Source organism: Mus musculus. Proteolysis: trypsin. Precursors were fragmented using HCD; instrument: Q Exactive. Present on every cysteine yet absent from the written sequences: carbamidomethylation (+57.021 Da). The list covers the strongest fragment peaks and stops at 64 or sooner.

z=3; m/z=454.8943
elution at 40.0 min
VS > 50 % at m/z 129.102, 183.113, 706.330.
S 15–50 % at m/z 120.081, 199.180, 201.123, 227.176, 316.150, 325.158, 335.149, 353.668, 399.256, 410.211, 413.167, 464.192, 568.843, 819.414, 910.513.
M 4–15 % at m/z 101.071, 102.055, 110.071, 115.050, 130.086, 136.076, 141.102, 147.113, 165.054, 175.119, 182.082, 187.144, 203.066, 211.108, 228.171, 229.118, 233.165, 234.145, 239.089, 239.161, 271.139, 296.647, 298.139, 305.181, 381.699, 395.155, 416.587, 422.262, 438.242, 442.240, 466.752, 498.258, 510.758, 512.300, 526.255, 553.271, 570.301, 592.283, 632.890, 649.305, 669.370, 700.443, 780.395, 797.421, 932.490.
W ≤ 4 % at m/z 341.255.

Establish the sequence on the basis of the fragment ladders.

In neutral form, the 3+ precursor at m/z 454.8943 has a mass of 1361.661 Da.

Starting from water plus a proton (19.018), the y series reads from the C-terminus:
y1 175.119: +156.101 = R
y2 335.149: +160.030 = C(+57.02)
y3 464.192: +129.043 = E
y? 706.330: +242.138 = a gap consistent with E + L/I, or K + N
y? 819.414: +113.084 = L/I
y? 932.490: +113.076 = L/I
Step from the final y ion to the whole peptide (MH+): 430.18 = a stretch of undetermined residues

b ladder, read from the N-terminal end, beginning with a proton (1.007):
b2 229.118: +228.111 = a gap consistent with D + L/I, or E + V, or M + P
b3 316.150: +87.032 = S

The complement of y 932.490 lies 115.04 from b 316.150: D

Putting the steps together: (228.111 Da)SDLL(242.138 Da)ECR. This is not a full sequence. L stands for leucine or isoleucine, which have the same mass.

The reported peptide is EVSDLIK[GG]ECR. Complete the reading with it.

- EV: calculated 228.111, observed 228.111
- K[GG]: calculated 242.138, observed 242.138
Its calculated mass is 1361.661 Da, and the precursor gives 1361.661.

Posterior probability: 99%
Fragment assignments:
mz,ion
706.330,y4
464.192,y3
201.123,a2
413.167,b4-H2O
353.668,y4^2+
335.149,y2
316.150,b3
410.211,y5^2+
819.414,y5
211.108,b2-H2O
175.119,y1
466.752,y6^2+
229.118,b2
298.139,b3-H2O
526.255,b5-H2O
102.055,a1
932.490,y6